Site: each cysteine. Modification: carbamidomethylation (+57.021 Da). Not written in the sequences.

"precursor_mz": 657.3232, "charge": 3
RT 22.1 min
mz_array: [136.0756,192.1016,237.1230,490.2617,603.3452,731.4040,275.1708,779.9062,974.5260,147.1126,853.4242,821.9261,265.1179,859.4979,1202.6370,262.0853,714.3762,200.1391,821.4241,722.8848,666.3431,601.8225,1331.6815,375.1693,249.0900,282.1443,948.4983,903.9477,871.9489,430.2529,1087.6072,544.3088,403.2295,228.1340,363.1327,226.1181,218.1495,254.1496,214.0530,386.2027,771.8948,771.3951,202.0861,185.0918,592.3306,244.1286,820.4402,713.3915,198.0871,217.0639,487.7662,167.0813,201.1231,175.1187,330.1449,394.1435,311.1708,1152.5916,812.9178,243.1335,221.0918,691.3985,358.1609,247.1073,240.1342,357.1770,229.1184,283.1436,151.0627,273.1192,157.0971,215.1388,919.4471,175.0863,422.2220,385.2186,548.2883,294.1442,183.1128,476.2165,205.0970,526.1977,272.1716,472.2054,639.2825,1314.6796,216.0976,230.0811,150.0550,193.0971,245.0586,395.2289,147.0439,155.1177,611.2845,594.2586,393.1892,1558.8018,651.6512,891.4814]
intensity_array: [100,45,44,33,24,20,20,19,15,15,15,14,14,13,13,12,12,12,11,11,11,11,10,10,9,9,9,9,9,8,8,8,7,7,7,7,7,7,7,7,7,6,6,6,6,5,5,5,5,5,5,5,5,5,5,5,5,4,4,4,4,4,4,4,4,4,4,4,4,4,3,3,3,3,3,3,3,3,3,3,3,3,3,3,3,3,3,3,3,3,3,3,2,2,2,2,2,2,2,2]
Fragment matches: 147.1126 [y1 +K] | 218.1495 [y2 +A] | 275.1708 [y3 +G] | 403.2295 [y4 +Q] | 490.2617 [y5 +S] | 603.3452 [y6 +L] | 731.4040 [y7 +Q] | 859.4979 [y8 +K] | 430.2529 [y8^2] | 974.5260 [y9 +D] | 487.7662 [y9^2] | 1087.6072 [y10 +L] | 544.3088 [y10^2] | 1202.6370 [y11 +D] | 601.8225 [y11^2] | 1331.6815 [y12 +E] | 666.3431 [y12^2] | 722.8848 [y13^2 +L] | 1558.8018 [y14 +N] | 779.9062 [y14^2] | 853.4242 [y15^2 +M[+15.9949]] | 903.9477 [y16^2 +T] | 265.1179 [b2 +YT] | 526.1977 [b4 +M[+15.9949]N] | 639.2825 [b5 +L] | 200.1391 [y2-H2O] | 201.1231 [y2-NH3] | 385.2186 [y4-H2O] | 386.2027 [y4-NH3] | 713.3915 [y7-H2O] | 714.3762 [y7-NH3] | 771.3951 [y14-NH3^2] | 821.4241 [y15-CH4SO^2] | 871.9489 [y16-CH4SO^2] | 247.1073 [b2-H2O] | 394.1435 [b3-H2O] | 237.1230 [a2] | 611.2845 [a5] | 651.6512 [precursor-NH3^3] | 198.0871 [SQ-H2O internal] | 215.1388 [LE-CO internal] | 216.0976 [SQ internal] | 228.1340 [NL internal] | 229.1184 [DL internal] | 243.1335 [LE internal] | 244.1286 [DK internal] | 249.0900 [TM[+15.9949] internal] | 262.0853 [M[+15.9949]N internal] | 273.1192 [SQG internal] | 357.1770 [NLE internal] | 358.1609 [LED internal] | 363.1327 [TM[+15.9949]N internal] | 375.1693 [M[+15.9949]NL internal] | 472.2054 [NLED internal] | 476.2165 [TM[+15.9949]NL internal] | 136.0756 [immonium Y] | 771.8948 [y14-NH3^2 13C] | 821.9261 [y15-CH4SO^2 13C]
Match: YTM[+15.9949]NLEDLDKQLSQGAK
Match confidence: almost certain, 99%
Error: +0.8 ppm | Explained intensity: 75% | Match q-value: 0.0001 | Source protein: cysteine-S-conjugate beta-lyase (COPRO5265_1490, B5Y668) | Precursor neutral mass: 1968.948 Da | Order not shown by the fragments: none

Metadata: Cells separated from substrate by centrifugation, bead-beating lysis, SDS-PAGE with each lane cut into 16 slices, in-gel trypsin digestion, C18 desalting; nanoLC-MS/MS on Q Exactive, 90 min gradient, data-dependent top-10, label-free quantification. Conditions of this sample: organism: SEM1b microbial consortium (Ruminiclostridium thermocellum, Coprothermobacter proteolyticus, Methanothermobacter thermautotrophicus and others); material: cells from culture; medium: spruce cellulose medium; time: 13 h. Proteolysis: trypsin. Instrument: Q Exactive, HCD.